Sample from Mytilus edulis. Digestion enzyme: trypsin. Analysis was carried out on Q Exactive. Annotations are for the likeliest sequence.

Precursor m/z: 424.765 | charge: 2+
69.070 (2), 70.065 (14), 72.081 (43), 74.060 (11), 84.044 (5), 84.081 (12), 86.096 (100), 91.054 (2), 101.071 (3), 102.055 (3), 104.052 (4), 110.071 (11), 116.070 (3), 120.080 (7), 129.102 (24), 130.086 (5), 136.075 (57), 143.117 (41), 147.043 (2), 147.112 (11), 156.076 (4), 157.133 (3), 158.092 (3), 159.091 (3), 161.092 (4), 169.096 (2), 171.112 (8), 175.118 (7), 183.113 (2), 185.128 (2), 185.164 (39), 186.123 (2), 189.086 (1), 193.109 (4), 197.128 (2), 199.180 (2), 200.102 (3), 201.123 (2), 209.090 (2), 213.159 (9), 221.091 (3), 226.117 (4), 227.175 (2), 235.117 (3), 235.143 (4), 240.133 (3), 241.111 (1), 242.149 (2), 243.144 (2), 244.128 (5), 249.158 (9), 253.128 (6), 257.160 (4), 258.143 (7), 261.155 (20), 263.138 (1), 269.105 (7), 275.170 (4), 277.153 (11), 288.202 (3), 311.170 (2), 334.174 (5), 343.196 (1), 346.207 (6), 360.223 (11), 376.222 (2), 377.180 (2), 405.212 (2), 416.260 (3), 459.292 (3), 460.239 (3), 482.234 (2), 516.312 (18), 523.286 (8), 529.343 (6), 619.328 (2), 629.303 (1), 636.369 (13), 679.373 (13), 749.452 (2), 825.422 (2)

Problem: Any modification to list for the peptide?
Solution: No.

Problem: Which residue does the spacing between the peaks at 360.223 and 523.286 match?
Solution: Observed 163.063, residue mass 163.063, matched to tyrosine (Y).

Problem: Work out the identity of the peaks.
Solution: [(147.112, "y1 +K"), (261.155, "y2 +N"), (360.223, "y3 +V"), (523.286, "y4 +Y"), (636.369, "y5 +L"), (749.452, "y6 +I"), (213.159, "b2 +VI"), (129.102, "y1-H2O"), (130.086, "y1-NH3"), (243.144, "y2-H2O"), (244.128, "y2-NH3"), (343.196, "y3-NH3"), (185.164, "a2"), (199.180, "internal IL-CO"), (227.175, "internal IL"), (235.143, "internal YV-CO"), (249.158, "internal LY-CO"), (263.138, "internal YV"), (277.153, "internal LY"), (376.222, "internal LYV"), (377.180, "internal YVN"), (72.081, "immonium V"), (84.081, "immonium K-NH3"), (86.096, "immonium L/I"), (136.075, "immonium Y")]

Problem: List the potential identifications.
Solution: VILYVNK
P(correct): 99%